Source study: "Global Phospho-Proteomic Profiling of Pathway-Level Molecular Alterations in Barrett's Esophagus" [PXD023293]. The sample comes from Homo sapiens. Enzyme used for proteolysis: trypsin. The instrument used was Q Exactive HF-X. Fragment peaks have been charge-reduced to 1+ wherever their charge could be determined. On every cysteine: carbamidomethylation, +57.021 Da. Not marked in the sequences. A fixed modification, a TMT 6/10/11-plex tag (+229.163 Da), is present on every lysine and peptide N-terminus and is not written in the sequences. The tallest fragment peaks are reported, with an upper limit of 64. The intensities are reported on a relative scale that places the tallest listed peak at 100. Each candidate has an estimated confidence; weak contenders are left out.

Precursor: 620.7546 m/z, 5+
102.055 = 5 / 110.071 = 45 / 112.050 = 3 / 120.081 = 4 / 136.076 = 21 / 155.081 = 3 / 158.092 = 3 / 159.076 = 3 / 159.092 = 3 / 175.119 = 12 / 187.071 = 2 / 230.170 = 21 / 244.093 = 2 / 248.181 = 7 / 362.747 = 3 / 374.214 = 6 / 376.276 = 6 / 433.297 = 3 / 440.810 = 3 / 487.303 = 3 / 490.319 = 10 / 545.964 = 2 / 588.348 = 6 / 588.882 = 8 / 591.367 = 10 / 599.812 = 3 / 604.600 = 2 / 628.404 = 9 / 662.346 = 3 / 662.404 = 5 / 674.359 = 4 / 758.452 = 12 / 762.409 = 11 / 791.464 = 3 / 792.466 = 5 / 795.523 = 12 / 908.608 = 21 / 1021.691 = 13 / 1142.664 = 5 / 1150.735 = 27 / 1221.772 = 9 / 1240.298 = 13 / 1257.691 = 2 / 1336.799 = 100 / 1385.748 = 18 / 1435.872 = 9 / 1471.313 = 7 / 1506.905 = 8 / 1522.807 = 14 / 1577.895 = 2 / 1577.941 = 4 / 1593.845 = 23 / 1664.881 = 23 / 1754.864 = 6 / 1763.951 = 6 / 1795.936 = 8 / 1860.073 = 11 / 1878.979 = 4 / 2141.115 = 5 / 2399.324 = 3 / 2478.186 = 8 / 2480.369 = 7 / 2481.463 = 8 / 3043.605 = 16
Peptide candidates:
- KHALLEADVAAHQDRIDGITIQAR [confident, 99%]
Calculated monoisotopic mass: 3098.7355 Da; Mass error: +0.4 ppm; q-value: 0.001; Protein: Spectrin alpha chain, non-erythrocytic 1 (SPTAN1, Q13813); Position in protein: 719-742; Organism: Homo sapiens; Precursor neutral mass: 3098.737 Da
Fragment assignments: 102.06 Imm-E, 110.07 Imm-H, 158.09 y1-NH3, 159.08 internal AD-CO, 175.12 y1, 187.07 internal AD, 230.17 intact tag, 244.09 internal QD, 362.75 b2²⁺, 374.21 y3, 487.30 y4, 588.35 y5, 758.45 y7, 795.52 b3, 908.61 b4, 1021.69 b5, 1142.66 y10, 1150.74 b6, 1221.77 b7, 1257.69 y11, 1336.80 b8, 1385.75 y12, 1435.87 b9, 1506.91 b10, 1522.81 y13, 1577.94 b11, 1593.85 y14, 1664.88 y15, 1763.95 y16, 1878.98 y17, 2399.32 b18